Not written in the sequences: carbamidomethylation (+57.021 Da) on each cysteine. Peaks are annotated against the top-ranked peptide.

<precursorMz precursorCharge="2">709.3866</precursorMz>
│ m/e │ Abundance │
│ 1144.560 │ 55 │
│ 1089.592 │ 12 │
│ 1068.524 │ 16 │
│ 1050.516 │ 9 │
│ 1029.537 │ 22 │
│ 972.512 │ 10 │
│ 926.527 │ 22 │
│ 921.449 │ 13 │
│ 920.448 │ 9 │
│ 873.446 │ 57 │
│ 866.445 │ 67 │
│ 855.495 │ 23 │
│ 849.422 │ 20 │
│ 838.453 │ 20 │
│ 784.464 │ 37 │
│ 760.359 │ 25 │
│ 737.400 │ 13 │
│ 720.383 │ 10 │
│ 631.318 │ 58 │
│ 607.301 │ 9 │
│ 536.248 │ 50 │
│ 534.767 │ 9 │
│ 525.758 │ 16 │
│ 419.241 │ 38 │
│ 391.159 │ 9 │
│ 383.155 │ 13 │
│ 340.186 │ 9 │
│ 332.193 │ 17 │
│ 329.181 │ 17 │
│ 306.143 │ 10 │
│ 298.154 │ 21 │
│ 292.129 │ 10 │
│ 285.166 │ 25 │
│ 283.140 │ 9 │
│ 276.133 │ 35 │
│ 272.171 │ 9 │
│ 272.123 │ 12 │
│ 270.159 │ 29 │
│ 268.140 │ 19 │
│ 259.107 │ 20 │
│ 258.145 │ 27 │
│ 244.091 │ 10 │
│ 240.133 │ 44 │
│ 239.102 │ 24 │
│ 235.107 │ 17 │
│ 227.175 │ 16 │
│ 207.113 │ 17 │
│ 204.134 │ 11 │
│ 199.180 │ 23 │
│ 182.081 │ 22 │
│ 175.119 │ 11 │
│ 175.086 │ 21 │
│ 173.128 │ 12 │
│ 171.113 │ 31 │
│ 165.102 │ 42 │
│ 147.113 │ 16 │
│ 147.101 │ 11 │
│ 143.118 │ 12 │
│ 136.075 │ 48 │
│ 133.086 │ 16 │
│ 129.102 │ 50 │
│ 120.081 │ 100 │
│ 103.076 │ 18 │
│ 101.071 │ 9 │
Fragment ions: 147.113 is y1 +K | 204.134 is y2 +G | 332.193 is y3 +Q | 784.464 is y7 | 855.495 is y8 +A | 926.527 is y9 +A | 1089.592 is y10 +Y | 258.145 is b3 +GSL | 329.181 is b4 +A | 129.102 is y1-H2O | 419.241 is y8-H2O++ | 240.133 is b3-H2O | 306.143 is AYA internal | 340.186 is PEL internal | 101.071 is Q immonium | 136.075 is Y immonium
Putative peptide: GSLAYAAPELIQGK (prob. 0.99)
Chemical formula: C64H104N16O20
Precursor error: -1.9 ppm
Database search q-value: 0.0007
Source protein: Maternal embryonic leucine zipper kinase (MELK, Q14680)
Observed mass: 1416.759 Da
Peptide ends: one end was not made by the enzyme
Residues the ladder does not order: G1-L3, P8-I11

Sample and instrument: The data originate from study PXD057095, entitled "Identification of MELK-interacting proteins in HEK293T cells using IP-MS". The sample comes from Homo sapiens. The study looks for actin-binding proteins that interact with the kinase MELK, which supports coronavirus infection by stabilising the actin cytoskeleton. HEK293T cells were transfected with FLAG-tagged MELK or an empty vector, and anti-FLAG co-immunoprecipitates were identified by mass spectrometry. Conditions of this sample: strain: HEK293T; material: cell lysate; extract: anti-FLAG immunoprecipitate, 3×FLAG peptide eluate; time: 48 h after transfection. Digested with trypsin. Tandem mass spectra were obtained on Q Exactive HF by means of HCD fragmentation.